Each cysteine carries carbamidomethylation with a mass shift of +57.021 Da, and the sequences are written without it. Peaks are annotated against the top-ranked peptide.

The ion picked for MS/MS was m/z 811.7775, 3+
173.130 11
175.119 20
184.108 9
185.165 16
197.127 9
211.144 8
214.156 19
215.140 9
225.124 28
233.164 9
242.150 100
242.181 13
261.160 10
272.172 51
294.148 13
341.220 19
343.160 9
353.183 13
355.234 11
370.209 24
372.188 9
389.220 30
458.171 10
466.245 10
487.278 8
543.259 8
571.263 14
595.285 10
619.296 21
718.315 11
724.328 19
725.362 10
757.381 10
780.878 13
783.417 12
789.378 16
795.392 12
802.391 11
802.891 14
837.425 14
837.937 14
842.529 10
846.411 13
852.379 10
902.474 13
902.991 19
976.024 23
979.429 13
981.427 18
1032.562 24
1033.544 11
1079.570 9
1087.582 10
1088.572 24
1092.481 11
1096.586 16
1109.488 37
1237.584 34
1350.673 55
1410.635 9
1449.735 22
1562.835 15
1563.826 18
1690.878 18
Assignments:
  242.150 b2
  1350.673 y10
  1109.488 y8
  1237.584 y9
  389.220 int. QLF
  225.124 b2-NH3
  370.209 b3
  1032.562 y16(2+)
  976.024 y15(2+)
  1449.735 y11
  619.296 y9(2+)
  175.119 y1
  341.220 int. QLV
  214.156 a2
  724.328 y5
  981.427 y7
  1690.878 y13
  1563.826 y12 M+1
  1096.586 y17(2+)
  1562.835 y12
  837.425 y13-NH3(2+)
  353.183 b3-NH3
  902.474 y14(2+)
  355.234 int. IQL
  595.285 y4
  1087.582 y17-H2O(2+)
  261.160 int. LF
  852.379 y6
  466.245 y3
  233.164 int. LF-CO
Top candidate: LQQLFIQLVLKQEQEEYQR
Reliability: confident, 99%
Close rivals: none
PTMs: none; Chemical formula: C110H177N29O33; Monoisotopic mass: 2432.3064 Da; Matched intensity: 60%; Bond coverage: 16 of 18; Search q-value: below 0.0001; Protein match: Unconventional myosin-Id (MYO1D, O94832); Organism: Homo sapiens

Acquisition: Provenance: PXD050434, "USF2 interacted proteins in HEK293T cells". The biological material was derived from Homo sapiens. Sample details: strain: HEK293T; material: cells; genotype: overexpression of GFP-USF2; treatment: GFP-Trap pull-down (bait GFP-USF2); extract: GFP-Trap eluate. Digestion was done with trypsin. Spectra from Orbitrap Exploris 240, fragmentation method HCD.